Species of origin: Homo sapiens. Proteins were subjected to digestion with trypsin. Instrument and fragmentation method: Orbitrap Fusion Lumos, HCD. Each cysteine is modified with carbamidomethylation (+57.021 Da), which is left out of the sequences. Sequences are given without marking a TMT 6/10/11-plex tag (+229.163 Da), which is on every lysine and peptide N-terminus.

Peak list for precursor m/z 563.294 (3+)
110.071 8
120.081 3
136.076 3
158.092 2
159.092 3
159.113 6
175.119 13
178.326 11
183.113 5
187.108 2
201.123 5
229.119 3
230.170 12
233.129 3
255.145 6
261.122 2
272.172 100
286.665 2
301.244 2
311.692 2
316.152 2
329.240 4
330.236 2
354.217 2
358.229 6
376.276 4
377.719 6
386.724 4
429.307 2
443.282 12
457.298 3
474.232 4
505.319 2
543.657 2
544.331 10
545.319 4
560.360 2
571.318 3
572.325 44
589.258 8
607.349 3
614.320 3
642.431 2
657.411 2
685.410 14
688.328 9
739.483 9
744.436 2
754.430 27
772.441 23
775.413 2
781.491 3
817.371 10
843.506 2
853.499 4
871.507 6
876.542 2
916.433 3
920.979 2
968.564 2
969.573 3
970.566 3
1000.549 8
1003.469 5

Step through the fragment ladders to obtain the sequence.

Precursor neutral mass is 1686.860 Da (m/z 563.294, charge state 3+).

Here is the y series, read from the C-terminus and starting from water plus a proton (19.018):
y1 175.119: +156.101 = R
y2 272.172: +97.053 = P
y4 474.232: +202.060 = a gap that may be A + M, or D + S (this step gives no order)
y5 589.258: +115.026 = D
y6 688.328: +99.070 = V
y7 817.371: +129.043 = E
y8 916.433: +99.062 = V
y9 1003.469: +87.036 = S
Difference between MH+ and the last y ion: 684.40 = residues not identified by this step

b series from the N-terminal end, starting value H+ (1.007):
b1 329.240: +328.233 = V with the terminal +229.16
b2 443.282: +114.042 = N
b3 572.325: +129.043 = E
b4 685.410: +113.085 = L/I
b5 772.441: +87.031 = S
b6 871.507: +99.066 = V
b7 1000.549: +129.042 = E

The steps fix VNELSVEVD{202.060}PR, where a mass stands for residues that they leave open. Mass does not tell L from I, so L stands for either.

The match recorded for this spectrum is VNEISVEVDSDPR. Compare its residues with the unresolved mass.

- SD: calculated 202.059, observed 202.060
Whole peptide: calculated 1686.863 Da, measured 1686.860.

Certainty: 99%
Fragment assignments: 158.092 y1-NH3+, 159.113 internal SV-CO, 175.119 y1+, 183.113 internal IS-H2O, 187.108 internal SV, 201.123 internal IS, 229.119 internal VE, 230.170 tag ion, 255.145 y2-NH3+, 272.172 y2+, 301.244 a1+, 316.152 internal SVE, 329.240 b1+, 443.282 b2+, 474.232 y4+, 544.331 a3+, 572.325 b3+, 589.258 y5+, 657.411 a4+, 685.410 b4+, 688.328 y6+, 754.430 b5-H2O+, 772.441 b5+, 817.371 y7+, 853.499 b6-H2O+, 871.507 b6+, 916.433 y8+, 1000.549 b7+, 1003.469 y9+